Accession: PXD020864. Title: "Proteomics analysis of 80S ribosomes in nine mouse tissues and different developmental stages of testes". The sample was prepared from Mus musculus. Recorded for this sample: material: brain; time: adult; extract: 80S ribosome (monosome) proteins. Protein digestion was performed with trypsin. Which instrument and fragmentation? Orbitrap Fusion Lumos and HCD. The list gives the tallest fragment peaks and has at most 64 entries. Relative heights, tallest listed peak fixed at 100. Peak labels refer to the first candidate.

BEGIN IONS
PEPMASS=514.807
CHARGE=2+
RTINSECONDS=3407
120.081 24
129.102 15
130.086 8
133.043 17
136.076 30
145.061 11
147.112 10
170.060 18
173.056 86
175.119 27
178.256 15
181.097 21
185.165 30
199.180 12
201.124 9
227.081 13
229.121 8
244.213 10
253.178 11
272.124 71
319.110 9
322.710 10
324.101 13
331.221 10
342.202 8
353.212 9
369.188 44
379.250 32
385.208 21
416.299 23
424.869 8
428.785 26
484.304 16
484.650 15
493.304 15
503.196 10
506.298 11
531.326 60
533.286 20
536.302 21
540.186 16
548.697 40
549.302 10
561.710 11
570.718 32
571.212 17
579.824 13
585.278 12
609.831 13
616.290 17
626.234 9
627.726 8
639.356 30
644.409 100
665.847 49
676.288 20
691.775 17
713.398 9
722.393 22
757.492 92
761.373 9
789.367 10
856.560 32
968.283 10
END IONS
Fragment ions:
mz,ion
175.119,y1
416.299,y3
531.326,y4
644.409,y5
322.710,y5 2+
757.492,y6
379.250,y6 2+
856.560,y7
428.785,y7 2+
173.056,b1
272.124,b2
385.208,b3
145.061,a1
506.298,precursor-NH3 2+
342.202,int(LLD)
Possible peptides:
  [+43.0058]-EVLLDIKR - 0.90
PTMs: carbamylation on the N-terminus; Formula: C45H81N13O14; Cleavages seen: 6 of 7; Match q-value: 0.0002; Protein match: Protein kinase C and casein kinase substrate in neurons protein 1 (Pacsin1, Q61644); Taxon: Mus musculus